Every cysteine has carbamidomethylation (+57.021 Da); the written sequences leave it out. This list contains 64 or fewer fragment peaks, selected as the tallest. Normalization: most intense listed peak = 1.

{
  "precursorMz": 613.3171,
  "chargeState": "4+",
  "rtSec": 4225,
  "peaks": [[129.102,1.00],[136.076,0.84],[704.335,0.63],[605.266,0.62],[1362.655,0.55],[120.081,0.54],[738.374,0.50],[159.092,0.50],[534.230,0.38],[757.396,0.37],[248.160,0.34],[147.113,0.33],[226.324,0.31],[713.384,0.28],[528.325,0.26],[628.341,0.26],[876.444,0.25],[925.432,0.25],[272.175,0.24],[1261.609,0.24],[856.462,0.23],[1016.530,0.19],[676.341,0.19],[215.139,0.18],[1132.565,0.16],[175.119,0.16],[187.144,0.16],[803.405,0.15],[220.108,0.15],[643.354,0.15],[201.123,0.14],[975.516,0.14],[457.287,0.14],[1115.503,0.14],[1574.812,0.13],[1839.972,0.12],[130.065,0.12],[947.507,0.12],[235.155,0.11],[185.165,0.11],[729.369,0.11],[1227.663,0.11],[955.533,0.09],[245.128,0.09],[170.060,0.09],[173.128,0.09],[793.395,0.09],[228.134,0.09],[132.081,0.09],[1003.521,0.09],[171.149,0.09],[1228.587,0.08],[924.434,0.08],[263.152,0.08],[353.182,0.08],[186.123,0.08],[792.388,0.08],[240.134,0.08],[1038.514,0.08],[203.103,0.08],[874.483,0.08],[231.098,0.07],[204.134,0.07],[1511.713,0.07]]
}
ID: LKDLGADYVLTEEELRMPETK
Confidence: 99%
Mods: none
Elemental formula: C107H176N26O37S
Monoisotopic mass: 2449.2410 Da
Mass error: -0.7 ppm
Explained intensity: 39%
Bond coverage: 10 of 20
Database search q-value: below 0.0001
Source protein: Enoyl-[acyl-carrier-protein] reductase, mitochondrial (Mecr, Q9Z311)
Species: Rattus norvegicus
Precursor neutral mass: 2449.239 Da
Residues the ladder does not order: L1-D7, L15-E19
Peak annotations:
  129.102 y1-H2O
  136.076 imm(Y)
  147.113 y1
  248.160 y2
  713.384 b7
  729.369 y12-H2O++
  738.374 y12++
  856.462 y7-H2O
  874.483 y7
  876.444 b8
  975.516 b9
  1003.521 y8
  1038.514 y18-H2O++
  1132.565 y9
  1261.609 y10
  1362.655 y11
  1574.812 y13

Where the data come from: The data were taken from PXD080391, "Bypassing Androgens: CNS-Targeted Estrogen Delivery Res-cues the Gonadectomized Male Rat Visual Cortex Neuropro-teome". The sample was obtained from Rattus norvegicus. The sample: strain: Brown Norway; material: visual cortex; treatment: orchiectomy. Proteins were digested with trypsin. These spectra were measured on Orbitrap Exploris 480.